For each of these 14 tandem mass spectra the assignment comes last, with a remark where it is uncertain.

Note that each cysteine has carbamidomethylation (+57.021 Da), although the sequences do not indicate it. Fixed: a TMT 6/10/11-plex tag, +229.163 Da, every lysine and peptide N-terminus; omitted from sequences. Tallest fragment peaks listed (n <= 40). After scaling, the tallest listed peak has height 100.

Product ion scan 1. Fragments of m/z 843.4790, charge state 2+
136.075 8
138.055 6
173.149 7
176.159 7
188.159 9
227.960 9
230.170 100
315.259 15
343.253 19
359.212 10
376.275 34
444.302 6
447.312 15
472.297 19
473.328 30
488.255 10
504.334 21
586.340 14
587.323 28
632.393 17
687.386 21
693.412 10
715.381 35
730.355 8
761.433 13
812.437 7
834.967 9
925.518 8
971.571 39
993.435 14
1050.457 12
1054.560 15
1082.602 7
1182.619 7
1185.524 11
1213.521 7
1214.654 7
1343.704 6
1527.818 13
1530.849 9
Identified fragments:
376.275,y1
447.312,y2
504.334,y3
632.393,y4
761.433,y5
971.571,y7
1214.654,y9
1343.704,y10
343.253,b1
472.297,b2
587.323,b3
715.381,b4
812.437,b5
925.518,b6
1054.560,b7
1182.619,b8
1082.602,y8-17
315.259,a1
444.302,a2
687.386,a4
834.967,parent-17(2+)
230.170,tag ion
Ranking: {"LEN[Deamidated]QPLEQGAK": 0.65, "LENQ[Deamidated]PLEQGAK": 0.30}
The peaks do not settle the modification site.

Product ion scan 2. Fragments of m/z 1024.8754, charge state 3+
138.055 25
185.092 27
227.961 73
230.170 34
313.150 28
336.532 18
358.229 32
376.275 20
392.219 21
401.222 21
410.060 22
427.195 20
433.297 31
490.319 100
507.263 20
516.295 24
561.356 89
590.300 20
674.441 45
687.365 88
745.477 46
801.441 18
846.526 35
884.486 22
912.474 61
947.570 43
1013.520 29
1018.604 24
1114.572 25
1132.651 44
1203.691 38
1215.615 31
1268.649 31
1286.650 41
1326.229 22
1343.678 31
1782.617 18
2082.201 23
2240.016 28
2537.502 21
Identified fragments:
376.275,y1
433.297,y2
490.319,y3
561.356,y4
674.441,y5
745.477,y6
846.526,y7
947.570,y8
1018.604,y9
1132.651,y10
1203.691,y11
358.229,b1
516.295,b3
687.365,b6
912.474,b8
1013.520,b9
1114.572,b10
1215.615,b11
1286.650,b12
1343.678,b13
884.486,y18-18(2+)
1268.649,b12-18
185.092,PS internal
313.150,AGPS internal
427.195,PSAGN internal
230.170,tag ion
Ranking: {"QASGGGPQTTTAGPSAGNVANATTALAGGK isolated at M+1": 0.98}

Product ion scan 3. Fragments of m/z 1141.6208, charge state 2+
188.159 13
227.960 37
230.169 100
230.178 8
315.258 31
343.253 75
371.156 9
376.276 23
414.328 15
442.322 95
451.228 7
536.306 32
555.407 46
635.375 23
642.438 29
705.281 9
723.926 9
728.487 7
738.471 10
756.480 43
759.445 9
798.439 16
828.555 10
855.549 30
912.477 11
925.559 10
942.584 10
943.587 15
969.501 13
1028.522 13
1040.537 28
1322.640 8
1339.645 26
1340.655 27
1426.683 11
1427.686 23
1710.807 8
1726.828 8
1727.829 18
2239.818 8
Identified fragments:
376.276,y1
536.306,y2
635.375,y3
798.439,y4
912.477,y5
969.501,y6
1040.537,y7
1339.645,y10
1426.683,y11
1726.828,y14
343.253,b1
442.322,b2
555.407,b3
642.438,b4
756.480,b5
855.549,b6
942.584,b7
738.471,b5-18
925.559,b7-17
315.258,a1
414.328,a2
728.487,a5
371.156,PSDA internal
230.169,tag ion
943.587,b7+i
1340.655,y10+i
1427.686,y11+i
1727.829,y14+i
Ranking: {"LVISNVSPSDAGNYVCK isolated at M+1": 0.99}

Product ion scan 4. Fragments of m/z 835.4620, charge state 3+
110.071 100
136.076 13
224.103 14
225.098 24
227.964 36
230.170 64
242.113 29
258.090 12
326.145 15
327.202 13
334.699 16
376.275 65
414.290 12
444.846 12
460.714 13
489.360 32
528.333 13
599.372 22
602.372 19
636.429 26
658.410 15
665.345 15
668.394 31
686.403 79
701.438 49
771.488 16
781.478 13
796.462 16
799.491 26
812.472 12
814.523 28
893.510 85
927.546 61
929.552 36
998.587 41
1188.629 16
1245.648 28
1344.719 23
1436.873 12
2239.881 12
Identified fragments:
376.275,y1
489.360,y2
636.429,y3
796.462,y4
893.510,y5
414.290,b2
528.333,b3
599.372,b4
686.403,b5
799.491,b6
927.546,b7
998.587,b8
668.394,b5-18
781.478,b6-18
658.410,a5
771.488,a6
224.103,PSG-18 internal
242.113,PSG internal
258.090,PC internal
230.170,tag ion
Ranking: {"ALNASIQAPSGLEEPCFLK isolated at M+1": 0.99}

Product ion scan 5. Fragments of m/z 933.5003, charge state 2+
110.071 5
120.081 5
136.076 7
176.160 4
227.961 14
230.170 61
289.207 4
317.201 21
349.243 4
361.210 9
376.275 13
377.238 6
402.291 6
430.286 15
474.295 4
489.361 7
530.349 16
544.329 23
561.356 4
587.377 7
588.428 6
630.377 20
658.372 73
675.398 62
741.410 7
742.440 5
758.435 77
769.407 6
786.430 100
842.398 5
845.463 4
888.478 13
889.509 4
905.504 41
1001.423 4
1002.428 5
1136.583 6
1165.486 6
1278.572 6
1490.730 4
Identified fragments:
376.275,y1
489.361,y2
588.428,y3
377.238,b1
1001.423,b6
349.243,a1
120.081,imm(F)
136.076,imm(Y)
230.170,tag ion
1002.428,b6+i
Ranking: {"FYEGDCYIVLK isolated at M+1": 0.70}

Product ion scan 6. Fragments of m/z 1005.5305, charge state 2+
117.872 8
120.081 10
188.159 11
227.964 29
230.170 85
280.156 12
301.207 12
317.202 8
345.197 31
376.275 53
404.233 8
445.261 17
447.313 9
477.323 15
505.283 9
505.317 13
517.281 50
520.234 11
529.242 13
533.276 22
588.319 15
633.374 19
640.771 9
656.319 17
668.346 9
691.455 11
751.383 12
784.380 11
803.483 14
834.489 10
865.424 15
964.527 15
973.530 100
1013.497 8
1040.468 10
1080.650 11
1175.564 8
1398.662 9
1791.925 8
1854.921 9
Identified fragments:
376.275,y1
447.313,y2
834.489,y6
301.207,b1
517.281,b3
588.319,b4
751.383,b5
865.424,b6
1175.564,b8
120.081,imm(F)
230.170,tag ion
Ranking: {"ATDAYNFYTTGQAK isolated at M+1": 0.90}

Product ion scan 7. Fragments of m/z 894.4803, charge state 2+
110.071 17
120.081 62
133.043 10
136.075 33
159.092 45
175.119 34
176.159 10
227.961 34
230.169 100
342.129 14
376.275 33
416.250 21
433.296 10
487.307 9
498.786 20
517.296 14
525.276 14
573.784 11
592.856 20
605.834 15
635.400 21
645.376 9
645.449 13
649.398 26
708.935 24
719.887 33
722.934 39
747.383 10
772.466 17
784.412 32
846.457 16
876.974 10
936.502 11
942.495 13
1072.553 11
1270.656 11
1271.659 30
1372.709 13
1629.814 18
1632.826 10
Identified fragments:
175.119,y1
846.457,y6
1072.553,y8
1270.656,y10
416.250,b1
517.296,b2
159.092,imm(W)
230.169,tag ion
1271.659,y10+i
Ranking: {"WTPTPEWIVSWR isolated at M+1": 0.80}

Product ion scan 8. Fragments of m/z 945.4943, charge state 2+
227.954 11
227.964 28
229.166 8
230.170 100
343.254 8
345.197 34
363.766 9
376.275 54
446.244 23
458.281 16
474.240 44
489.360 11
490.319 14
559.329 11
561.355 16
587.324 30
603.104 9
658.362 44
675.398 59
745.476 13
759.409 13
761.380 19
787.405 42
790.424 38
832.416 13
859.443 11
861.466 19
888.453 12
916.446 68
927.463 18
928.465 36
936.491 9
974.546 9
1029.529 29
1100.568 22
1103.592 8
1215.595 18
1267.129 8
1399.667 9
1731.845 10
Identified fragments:
376.275,y1
490.319,y2
561.355,y3
675.398,y4
790.424,y5
861.466,y6
974.546,y7
1103.592,y8
345.197,b1
474.240,b2
587.324,b3
658.362,b4
787.405,b5
916.446,b6
1029.529,b7
1100.568,b8
1215.595,b9
446.244,a2
559.329,a3
759.409,a5
888.453,a6
936.491,parent-18(2+)
230.170,tag ion
Ranking: {"DELAEEIAN[Deamidated]NANK": 0.99}

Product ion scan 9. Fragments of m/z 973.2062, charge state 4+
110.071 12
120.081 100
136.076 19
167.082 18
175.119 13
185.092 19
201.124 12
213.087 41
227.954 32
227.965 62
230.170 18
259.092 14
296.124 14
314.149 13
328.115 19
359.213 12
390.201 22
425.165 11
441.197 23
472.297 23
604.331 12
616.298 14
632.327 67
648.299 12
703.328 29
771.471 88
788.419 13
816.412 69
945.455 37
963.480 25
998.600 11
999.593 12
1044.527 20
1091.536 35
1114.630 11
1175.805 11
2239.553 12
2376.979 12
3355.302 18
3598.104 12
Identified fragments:
175.119,y1
771.471,y7
998.600,y9
359.213,b1
472.297,b2
632.327,b3
945.455,b6
1044.527,b7
604.331,a3
328.115,DDP internal
425.165,DPDP internal
441.197,DPDL internal
120.081,imm(F)
230.170,tag ion
Ranking: {"ELCPTDVDTEEDDPDPDLDFDIDNIPVSIVTR isolated at M+1": 0.85}

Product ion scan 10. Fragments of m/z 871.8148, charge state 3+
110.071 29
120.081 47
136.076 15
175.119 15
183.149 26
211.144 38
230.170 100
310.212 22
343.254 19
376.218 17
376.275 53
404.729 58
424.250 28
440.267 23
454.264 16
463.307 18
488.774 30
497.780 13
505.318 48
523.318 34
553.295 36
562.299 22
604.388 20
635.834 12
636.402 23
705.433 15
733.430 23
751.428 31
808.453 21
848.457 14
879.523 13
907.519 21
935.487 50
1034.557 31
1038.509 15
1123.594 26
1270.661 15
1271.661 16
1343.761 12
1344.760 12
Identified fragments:
376.275,y1
505.318,y2
604.388,y3
733.430,y4
848.457,y5
935.487,y6
1034.557,y7
1343.761,y10
424.250,b2
523.318,b3
636.402,b4
751.428,b5
376.218,b5(2+)
808.453,b6
404.729,b6(2+)
907.519,b7
454.264,b7(2+)
497.780,b8(2+)
1123.594,b9
562.299,b9(2+)
1270.661,b10
635.834,b10(2+)
488.774,b8-18(2+)
553.295,b9-18(2+)
879.523,a7
183.149,PL-28 internal
211.144,PL internal
310.212,PLV internal
110.071,imm(H)
120.081,imm(F)
230.170,tag ion
1271.661,b10+i
1344.760,y10+i
Ranking: {"GHVIDGVSEFPLVVSDEVQ[Deamidated]K": 0.99}

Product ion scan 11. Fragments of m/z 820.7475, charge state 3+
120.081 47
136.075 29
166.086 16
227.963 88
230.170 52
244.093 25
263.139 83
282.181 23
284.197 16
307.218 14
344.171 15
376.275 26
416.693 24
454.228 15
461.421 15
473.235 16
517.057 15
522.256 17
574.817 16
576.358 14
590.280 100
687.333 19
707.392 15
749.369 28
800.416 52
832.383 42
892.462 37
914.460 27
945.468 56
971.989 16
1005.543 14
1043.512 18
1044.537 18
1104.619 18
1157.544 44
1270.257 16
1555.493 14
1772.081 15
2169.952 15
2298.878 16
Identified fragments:
166.086,y1
263.139,y2
590.280,b3
687.333,b4
800.416,b5
914.460,b6
1157.544,b8
454.228,PLNE internal
120.081,imm(F)
230.170,tag ion
Ranking: {"NMDPLNENIVSLLQGSQDPF": 0.90}

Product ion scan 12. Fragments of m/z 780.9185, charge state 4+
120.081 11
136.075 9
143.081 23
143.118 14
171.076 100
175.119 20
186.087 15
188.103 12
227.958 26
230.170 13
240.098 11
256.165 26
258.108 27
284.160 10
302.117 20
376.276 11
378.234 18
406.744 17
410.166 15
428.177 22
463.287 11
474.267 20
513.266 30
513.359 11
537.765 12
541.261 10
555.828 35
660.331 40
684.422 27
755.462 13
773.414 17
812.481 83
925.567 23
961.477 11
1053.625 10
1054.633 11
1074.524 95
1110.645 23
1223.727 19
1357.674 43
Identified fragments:
175.119,y1
474.267,y4
660.331,y6
773.414,y7
961.477,y9
1074.524,y10
537.765,y10(2+)
1357.674,y13
513.359,b3
684.422,b5
755.462,b6
812.481,b7
925.567,b8
1053.625,b9
1110.645,b10
1223.727,b11
143.081,P[Oxidation]G-28 internal
171.076,P[Oxidation]G internal
186.087,NA internal
240.098,P[Oxidation]GS-18 internal
258.108,P[Oxidation]GS internal
284.160,GLP[Oxidation] internal
302.117,P[Oxidation]GM internal
428.177,P[Oxidation]GSP[Oxidation]G internal
541.261,P[Oxidation]GSP[Oxidation]GI internal
230.170,tag ion
1054.633,b9+i
Ranking: {"GLLGNAGLQGLP[Oxidation]GSP[Oxidation]GIP[Oxidation]GLP[Oxidation]GMIGEIGER": 0.65}

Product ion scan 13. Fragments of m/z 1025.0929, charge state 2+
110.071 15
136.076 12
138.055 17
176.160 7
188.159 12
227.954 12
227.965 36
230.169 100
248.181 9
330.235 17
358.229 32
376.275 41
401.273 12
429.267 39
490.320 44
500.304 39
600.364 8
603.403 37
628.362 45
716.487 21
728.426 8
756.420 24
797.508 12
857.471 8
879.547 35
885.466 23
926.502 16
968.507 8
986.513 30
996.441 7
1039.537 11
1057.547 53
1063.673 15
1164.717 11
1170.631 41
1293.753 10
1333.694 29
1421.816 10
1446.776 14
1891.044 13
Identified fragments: -
Ranking: unidentified

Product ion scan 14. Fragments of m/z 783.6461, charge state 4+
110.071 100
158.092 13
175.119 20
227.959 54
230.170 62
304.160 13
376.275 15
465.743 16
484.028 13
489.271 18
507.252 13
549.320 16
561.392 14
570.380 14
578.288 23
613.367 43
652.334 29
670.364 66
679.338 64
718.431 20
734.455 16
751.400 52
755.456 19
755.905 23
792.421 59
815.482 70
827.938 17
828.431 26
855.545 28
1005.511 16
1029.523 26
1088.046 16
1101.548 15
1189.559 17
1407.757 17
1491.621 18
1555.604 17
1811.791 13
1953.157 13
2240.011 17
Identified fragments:
175.119,y1
507.252,y5
578.288,y6
679.338,y7
792.421,y8
570.380,b3
755.905,b12(2+)
827.938,b14(2+)
158.092,y1-17
110.071,imm(H)
230.170,tag ion
Ranking: {"LNIESPGRPTTDSGISSN[Deamidated]GSHLTASASSR isolated at M+2": 0.85}

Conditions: The sample derives from Drosophila melanogaster. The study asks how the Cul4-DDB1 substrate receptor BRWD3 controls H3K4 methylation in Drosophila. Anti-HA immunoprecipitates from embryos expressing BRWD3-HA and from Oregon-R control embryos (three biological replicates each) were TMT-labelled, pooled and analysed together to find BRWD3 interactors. Conditions of this sample: material: embryos; time: 18-24 h after egg laying; extract: anti-HA immunoprecipitation; mixed conditions: BRWD3-HA IP and Oregon-R control IP, 3 replicates each. Proteins were proteolysed with trypsin. Spectra were recorded on Orbitrap Fusion using HCD fragmentation.